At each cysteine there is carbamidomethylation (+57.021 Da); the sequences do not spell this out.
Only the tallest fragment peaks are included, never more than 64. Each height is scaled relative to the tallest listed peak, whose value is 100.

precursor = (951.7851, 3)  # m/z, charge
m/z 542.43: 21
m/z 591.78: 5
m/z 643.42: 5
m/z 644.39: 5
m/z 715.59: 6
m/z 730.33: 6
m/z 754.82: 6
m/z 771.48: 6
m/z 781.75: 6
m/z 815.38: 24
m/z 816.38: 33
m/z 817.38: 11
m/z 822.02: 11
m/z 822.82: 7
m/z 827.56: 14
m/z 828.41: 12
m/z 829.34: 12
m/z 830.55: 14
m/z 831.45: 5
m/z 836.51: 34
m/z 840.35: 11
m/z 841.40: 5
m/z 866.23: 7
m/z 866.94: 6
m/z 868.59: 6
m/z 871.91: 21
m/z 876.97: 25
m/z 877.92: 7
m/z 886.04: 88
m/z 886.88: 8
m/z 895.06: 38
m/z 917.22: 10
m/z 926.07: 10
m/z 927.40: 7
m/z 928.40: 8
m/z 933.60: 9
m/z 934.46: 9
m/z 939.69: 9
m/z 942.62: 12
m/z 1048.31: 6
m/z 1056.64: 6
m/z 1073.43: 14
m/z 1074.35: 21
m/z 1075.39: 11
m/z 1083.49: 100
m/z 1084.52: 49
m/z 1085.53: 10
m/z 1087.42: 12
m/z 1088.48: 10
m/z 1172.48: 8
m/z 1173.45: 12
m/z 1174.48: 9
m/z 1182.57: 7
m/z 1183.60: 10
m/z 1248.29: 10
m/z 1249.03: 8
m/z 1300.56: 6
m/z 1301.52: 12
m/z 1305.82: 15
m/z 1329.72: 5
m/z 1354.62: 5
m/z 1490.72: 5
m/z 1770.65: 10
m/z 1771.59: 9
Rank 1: YQCYFLDHGDSDGLVPSQLSVLDPK (probable)
Modifications: only the fixed ones; Formula: C127H189N31O42S; Calculated mass: 2852.3327 Da; Precursor error: +0.3 ppm; Matched intensity: 43%; Bonds covered: 5 of 24; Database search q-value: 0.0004; Protein's organism: Magallana gigas; Measured neutral mass: 2852.333 Da
Assigned peaks:
542.43: y(10)(2+)
591.78: y(11)(2+)
771.48: y(7)
827.56: b(14)-18(2+)
836.51: b(14)(2+)
876.97: b(15)-18(2+)
886.04: b(15)(2+)
1083.49: y(10)
1084.52: y(10) isotope
1248.29: b(22)(2+)
1305.82: b(23)(2+)
1770.65: b(15)
1771.59: b(15) isotope

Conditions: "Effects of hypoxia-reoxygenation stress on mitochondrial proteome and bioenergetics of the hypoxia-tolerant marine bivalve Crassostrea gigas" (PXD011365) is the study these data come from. This sample is of Magallana gigas origin. Recorded for this sample: material: gill mitochondria; extract: phosphoprotein-enriched mitochondrial proteins. Digest: trypsin. Fragments were measured at unit resolution, so match them within 0.5 m/z.